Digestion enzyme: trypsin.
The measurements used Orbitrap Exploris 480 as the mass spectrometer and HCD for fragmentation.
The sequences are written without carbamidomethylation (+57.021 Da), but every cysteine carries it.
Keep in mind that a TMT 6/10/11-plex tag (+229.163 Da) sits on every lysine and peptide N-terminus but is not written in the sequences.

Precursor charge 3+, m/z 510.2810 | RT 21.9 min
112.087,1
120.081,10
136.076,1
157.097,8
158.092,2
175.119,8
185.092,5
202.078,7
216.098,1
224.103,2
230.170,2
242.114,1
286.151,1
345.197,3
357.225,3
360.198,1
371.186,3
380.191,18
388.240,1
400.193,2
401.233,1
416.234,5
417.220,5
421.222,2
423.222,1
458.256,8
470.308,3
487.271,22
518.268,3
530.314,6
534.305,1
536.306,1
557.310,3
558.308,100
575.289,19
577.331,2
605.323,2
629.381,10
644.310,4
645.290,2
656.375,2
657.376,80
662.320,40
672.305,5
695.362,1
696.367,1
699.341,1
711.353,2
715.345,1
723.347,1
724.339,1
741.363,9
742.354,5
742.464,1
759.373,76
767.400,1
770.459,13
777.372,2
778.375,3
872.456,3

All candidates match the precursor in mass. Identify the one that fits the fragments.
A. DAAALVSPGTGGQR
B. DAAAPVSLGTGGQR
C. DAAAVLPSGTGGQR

DAAAVLPSGTGGQR, choice C. Number of matched b and y ions: 13 for A, 10 for B and 15 for C.

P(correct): 99%
Identified fragments: 112.087: imm(R-NH3), 157.097: PS-CO internal, 158.092: y1-NH3, 175.119: y1, 185.092: PS internal, 216.098: GTG internal, 224.103: PSG-H2O internal, 230.170: intact tag, 242.114: PSG internal, 286.151: y2-NH3, 345.197: b1, 360.198: y3, 371.186: y8-H2O²⁺, 380.191: y8²⁺, 388.240: a2, 400.193: y4-NH3, 416.234: b2, 417.220: y4, 487.271: b3, 518.268: y5, 530.314: a4, 558.308: b4, 575.289: y6, 629.381: a5, 644.310: y7-H2O, 645.290: y7-NH3, 657.376: b5, 662.320: y7, 741.363: y8-H2O, 742.354: y8-NH3, 742.464: a6, 759.373: y8, 770.459: b6, 872.456: y9